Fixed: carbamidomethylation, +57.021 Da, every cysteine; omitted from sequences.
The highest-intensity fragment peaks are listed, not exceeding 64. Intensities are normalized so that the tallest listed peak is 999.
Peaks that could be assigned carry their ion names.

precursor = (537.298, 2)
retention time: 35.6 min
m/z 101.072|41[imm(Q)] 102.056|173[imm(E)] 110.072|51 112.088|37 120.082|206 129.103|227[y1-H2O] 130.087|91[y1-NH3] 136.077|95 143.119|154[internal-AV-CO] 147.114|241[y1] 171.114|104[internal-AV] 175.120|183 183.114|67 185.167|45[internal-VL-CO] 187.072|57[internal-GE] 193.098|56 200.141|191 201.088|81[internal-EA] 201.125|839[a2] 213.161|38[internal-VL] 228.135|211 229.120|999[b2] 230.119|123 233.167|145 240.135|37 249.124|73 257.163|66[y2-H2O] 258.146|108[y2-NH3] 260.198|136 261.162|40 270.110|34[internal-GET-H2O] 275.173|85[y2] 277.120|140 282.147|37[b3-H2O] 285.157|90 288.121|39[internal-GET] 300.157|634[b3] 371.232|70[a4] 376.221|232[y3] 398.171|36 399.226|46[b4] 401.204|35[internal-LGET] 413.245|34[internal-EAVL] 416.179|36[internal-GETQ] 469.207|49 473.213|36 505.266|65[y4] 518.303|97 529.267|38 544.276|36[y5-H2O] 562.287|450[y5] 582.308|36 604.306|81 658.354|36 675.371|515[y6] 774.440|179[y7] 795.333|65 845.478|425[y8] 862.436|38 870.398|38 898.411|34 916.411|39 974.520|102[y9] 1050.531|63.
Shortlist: {"VEAVLGETQK": "99%"}
Formula: C46H80N12O17 | Calculated mass: 1072.5764 Da | Intensity explained: 71% | Backbone bonds with an ion: 9 of 9 | Protein's organism: Candida albicans | Precursor neutral mass: 1072.581 Da | Stretches of unproven order: none

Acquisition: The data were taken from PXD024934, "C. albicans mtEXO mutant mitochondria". Organism: Candida albicans. Recorded for this sample: material: isolated mitochondria; extract: FASP trypsin digest. Protein digestion was performed with trypsin. For these measurements the instrument was LTQ Orbitrap Elite and fragmentation was done by HCD.